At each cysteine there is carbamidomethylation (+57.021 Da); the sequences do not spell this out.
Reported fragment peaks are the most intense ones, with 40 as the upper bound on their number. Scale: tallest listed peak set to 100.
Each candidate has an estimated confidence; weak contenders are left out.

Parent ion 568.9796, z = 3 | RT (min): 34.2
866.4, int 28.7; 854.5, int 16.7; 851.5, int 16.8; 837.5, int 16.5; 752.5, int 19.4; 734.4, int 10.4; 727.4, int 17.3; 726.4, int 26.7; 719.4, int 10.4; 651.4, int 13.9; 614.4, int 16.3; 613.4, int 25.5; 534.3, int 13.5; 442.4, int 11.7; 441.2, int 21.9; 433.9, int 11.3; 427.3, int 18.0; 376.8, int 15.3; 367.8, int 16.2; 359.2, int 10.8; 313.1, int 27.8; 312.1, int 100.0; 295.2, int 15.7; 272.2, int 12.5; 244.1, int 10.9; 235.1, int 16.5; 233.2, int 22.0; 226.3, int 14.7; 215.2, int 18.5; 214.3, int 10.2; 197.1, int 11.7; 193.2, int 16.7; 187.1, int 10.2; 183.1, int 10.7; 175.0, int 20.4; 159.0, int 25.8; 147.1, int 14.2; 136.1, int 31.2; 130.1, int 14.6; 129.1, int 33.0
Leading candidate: KPSQPITVQIWN(+0.98)HR
Estimated probability: 99%
Molecular formula: C77H121N23O21 | Calculated monoisotopic mass: 1703.9107 Da | Explained intensity: 51% | Bonds covered: 10 of 13 | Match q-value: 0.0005 | Precursor neutral mass: 1703.917 Da | Order not shown by the fragments: K1-P2, S3-Q4, P5-I6
Annotated peaks: W immonium at 159.0 | y1 at 175.0 | y3^2 at 214.3 | b2 at 226.3 | b3-H2O or y2-NH3 at 295.2 | y2 at 312.1 | b7-H2O^2 at 367.8 | b7^2 at 376.8 | y3 at 427.3 | b4 at 441.2 | y4 at 613.4 | b6 at 651.4 | y5 at 726.4 | b7 at 752.5 | y6-NH3 at 837.5 | b8 at 851.5 | y6 at 854.5

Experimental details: The sample under study is from Sus scrofa domesticus. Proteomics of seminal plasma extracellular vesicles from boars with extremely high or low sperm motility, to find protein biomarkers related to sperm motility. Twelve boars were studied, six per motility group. Sample conditions: strain: Yorkshire; material: seminal plasma extracellular vesicles; extract: ultracentrifugation-isolated vesicles, urea lysis, FASP trypsin digest. Enzyme used for proteolysis: trypsin. Fragmentation by HCD; spectra measured on Orbitrap Fusion. Fragment m/z values are accurate only to about 0.5.